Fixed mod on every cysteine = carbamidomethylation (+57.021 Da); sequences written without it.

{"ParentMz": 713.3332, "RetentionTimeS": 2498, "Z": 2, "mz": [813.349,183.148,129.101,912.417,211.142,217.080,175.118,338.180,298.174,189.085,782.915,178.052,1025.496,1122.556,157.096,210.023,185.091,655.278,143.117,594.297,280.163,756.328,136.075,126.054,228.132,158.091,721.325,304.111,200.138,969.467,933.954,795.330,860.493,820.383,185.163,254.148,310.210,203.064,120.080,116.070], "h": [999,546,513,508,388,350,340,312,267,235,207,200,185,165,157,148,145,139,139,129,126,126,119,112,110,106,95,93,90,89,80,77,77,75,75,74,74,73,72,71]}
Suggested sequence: SESPLVGTGMEYR
Estimated confidence: 0.99
Other possibilities: none in contention
Calculated mass: 1424.6606 Da
Precursor error: -6.1 ppm
Cleavages seen: 9 of 12
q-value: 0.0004
Protein match: DNA-directed RNA polymerase subunit beta (rpoB, Q9L0L0)
Residues: 607-619
Organism: Streptomyces coelicolor
Precursor neutral mass: 1424.652 Da
Order taken from the database: S1-E2, G9-E11
Assigned peaks:
  129.101 internal VG-CO
  136.075 imm. Y
  157.096 internal VG
  158.091 y1-NH3
  175.118 y1
  183.148 internal PL-CO
  185.091 internal SP
  189.085 a2
  211.142 internal PL
  217.080 b2
  280.163 internal SPL-H2O
  298.174 internal SPL
  304.111 b3
  310.210 internal PLV
  338.180 y2
  655.278 y5
  756.328 y6
  813.349 y7
  912.417 y8
  1025.496 y9
  1122.556 y10

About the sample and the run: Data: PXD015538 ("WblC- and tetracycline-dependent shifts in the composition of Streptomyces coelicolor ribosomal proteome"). Material from Streptomyces coelicolor A3(2) was analysed. Sample conditions: strain: A3(2); material: 70S ribosome fraction; genotype: wblC deletion mutant; treatment: tetracycline; dose: 0.25 µg/ml; time: 2 h. Proteolysis: trypsin. For these measurements the instrument was Q Exactive and fragmentation was done by HCD.